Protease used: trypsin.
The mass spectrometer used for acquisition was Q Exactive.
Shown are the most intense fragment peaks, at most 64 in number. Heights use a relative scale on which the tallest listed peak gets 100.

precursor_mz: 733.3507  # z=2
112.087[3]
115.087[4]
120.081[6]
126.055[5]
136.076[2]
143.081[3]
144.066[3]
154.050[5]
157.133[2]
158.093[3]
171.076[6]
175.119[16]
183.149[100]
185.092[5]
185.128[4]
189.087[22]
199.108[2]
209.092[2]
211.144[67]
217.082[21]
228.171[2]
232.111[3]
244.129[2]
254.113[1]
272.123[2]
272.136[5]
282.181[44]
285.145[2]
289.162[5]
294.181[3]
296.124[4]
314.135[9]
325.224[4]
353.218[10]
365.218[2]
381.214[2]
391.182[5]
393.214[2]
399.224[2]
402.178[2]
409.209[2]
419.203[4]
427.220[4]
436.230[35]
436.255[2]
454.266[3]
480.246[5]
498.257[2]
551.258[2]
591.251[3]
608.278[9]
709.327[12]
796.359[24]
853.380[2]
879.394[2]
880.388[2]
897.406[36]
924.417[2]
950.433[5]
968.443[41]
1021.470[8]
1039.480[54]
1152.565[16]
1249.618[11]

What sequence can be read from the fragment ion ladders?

Precursor m/z = 733.3507, charge = 2+, neutral mass = 1464.687 Da.

The y ions, taken from the C-terminus, build up from water plus a proton (19.018):
y1 175.119: +156.101 = R
y2 289.162: +114.043 = N
y3 436.230: +147.068 = F
y4 551.258: +115.028 = D
y5 608.278: +57.020 = G
y6 709.327: +101.049 = T
y7 796.359: +87.032 = S
y8 897.406: +101.047 = T
y9 968.443: +71.037 = A
y10 1039.480: +71.037 = A
y11 1152.565: +113.085 = L/I
y12 1249.618: +97.053 = P
Beyond the last y ion, up to the whole peptide (MH+): 216.08 = a gap, perhaps D + T, or E + S

The b-ion series, read from the N-terminus, with a start of 1.007 (one proton):
b2 217.082: +216.075 = a gap, perhaps D + T, or E + S
b3 314.135: +97.053 = P
b4 427.220: +113.085 = L/I
b5 498.257: +71.037 = A

What the steps support is [216.075 Da]PLAATSTGDFNR; they leave the rest open. L = Leu or Ile.

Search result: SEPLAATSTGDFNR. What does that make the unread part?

216.075 Da is SE, whose residues add up to 216.075.
Peptide mass: 1464.684 Da (calculated).

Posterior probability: 99%
Fragment annotation: 175.119 is y1 +R | 289.162 is y2 +N | 436.230 is y3 +F | 551.258 is y4 +D | 608.278 is y5 +G | 709.327 is y6 +T | 796.359 is y7 +S | 897.406 is y8 +T | 968.443 is y9 +A | 1039.480 is y10 +A | 1152.565 is y11 +L | 1249.618 is y12 +P | 217.082 is b2 +SE | 314.135 is b3 +P | 427.220 is b4 +L | 498.257 is b5 +A | 158.093 is y1-NH3 | 272.136 is y2-NH3 | 419.203 is y3-NH3 | 591.251 is y5-NH3 | 879.394 is y8-H2O | 880.388 is y8-NH3 | 950.433 is y9-H2O | 1021.470 is y10-H2O | 296.124 is b3-H2O | 409.209 is b4-H2O | 480.246 is b5-H2O | 189.087 is a2 | 399.224 is a4 | 115.087 is internal AA-CO | 143.081 is internal AA | 157.133 is internal LA-CO | 183.149 is internal PL-CO | 185.128 is internal LA | 211.144 is internal PL | 244.129 is internal AAT | 282.181 is internal PLA | 353.218 is internal PLAA | 454.266 is internal PLAAT | 112.087 is imm(R-NH3) | 120.081 is imm(F)